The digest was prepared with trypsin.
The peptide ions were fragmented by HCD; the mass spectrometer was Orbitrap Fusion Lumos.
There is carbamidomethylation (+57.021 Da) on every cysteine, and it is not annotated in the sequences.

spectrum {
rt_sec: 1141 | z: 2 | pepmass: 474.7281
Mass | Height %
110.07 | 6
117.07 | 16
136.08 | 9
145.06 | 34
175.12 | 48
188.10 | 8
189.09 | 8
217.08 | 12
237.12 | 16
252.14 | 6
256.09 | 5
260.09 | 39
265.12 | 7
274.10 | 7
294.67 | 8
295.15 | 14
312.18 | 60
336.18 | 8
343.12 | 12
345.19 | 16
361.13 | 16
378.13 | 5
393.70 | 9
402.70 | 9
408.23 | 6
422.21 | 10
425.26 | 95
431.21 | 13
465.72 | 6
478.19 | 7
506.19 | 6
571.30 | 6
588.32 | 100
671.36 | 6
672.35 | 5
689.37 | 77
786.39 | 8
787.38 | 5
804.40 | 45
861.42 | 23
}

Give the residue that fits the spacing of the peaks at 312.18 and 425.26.
The step is 113.08; leucine or isoleucine (L/I) has residue mass 113.08 and matches it.

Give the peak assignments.
y1 (175.12) | y2 (312.18) | y3 (425.26) | y4 (588.32) | y4 2+ (294.67) | y5 (689.37) | y5 2+ (345.19) | y6 (804.40) | y6 2+ (402.70) | y7 (861.42) | y7 2+ (431.21) | b2 (145.06) | b3 (260.09) | b4 (361.13) | y2-NH3 (295.15) | y3-NH3 (408.23) | y4-NH3 (571.30) | y5-H2O (671.36) | y5-NH3 (672.35) | y5-H2O 2+ (336.18) | y6-H2O (786.39) | y6-NH3 (787.38) | y6-H2O 2+ (393.70) | y7-H2O 2+ (422.21) | b4-H2O (343.12) | b5-H2O (506.19) | a2 (117.07) | parent-H2O 2+ (465.72) | DT-CO internal (189.09) | DT internal (217.08) | TY-CO internal (237.12) | GDT-H2O internal (256.09) | TY internal (265.12) | GDT internal (274.10) | immonium H (110.07) | immonium Y (136.08)

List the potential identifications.
SGDTYLHR, confident

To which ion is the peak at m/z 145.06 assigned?
m/z 145.06 is identified as b2, representing the first 2 residues (SG), charge 1+.

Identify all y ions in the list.
y1, y2, y3, y4, y5, y6 and y7.

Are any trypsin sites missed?
Missed cleavages: none.